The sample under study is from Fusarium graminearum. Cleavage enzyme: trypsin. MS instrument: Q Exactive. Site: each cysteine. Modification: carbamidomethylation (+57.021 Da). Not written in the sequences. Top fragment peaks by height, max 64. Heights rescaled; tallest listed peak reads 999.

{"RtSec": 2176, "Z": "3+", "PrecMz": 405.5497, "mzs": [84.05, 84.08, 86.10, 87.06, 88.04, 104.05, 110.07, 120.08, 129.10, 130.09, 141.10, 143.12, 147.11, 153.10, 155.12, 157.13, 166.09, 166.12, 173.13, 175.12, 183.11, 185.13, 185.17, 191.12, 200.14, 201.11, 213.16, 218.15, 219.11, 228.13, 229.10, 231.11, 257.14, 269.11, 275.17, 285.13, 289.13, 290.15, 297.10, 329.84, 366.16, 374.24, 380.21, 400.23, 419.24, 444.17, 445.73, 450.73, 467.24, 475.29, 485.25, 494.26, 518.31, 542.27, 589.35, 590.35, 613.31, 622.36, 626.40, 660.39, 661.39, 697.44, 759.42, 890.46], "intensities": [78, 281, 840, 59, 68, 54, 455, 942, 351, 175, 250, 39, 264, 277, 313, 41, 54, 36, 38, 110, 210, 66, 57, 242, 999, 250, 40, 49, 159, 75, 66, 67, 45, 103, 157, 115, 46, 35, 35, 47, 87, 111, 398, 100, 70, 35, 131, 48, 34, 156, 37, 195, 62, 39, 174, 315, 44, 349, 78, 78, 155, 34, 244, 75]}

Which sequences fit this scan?
NIPMHFTVGAK
Match probability: 99%

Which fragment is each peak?
147.11 y1
218.15 y2
275.17 y3
374.24 y4
475.29 y5
622.36 y6
759.42 y7
380.21 y7++
890.46 y8
445.73 y8++
494.26 y9++
329.84 y9+++
228.13 b2
129.10 y1-H2O
130.09 y1-NH3
87.06 a1
200.14 a2
201.11 internal PM-CO
229.10 internal PM
257.14 internal HF-CO
269.11 internal MH
285.13 internal HF
366.16 internal PMH
84.08 Imm-K-NH3
86.10 Imm-L/I
104.05 Imm-M
110.07 Imm-H
120.08 Imm-F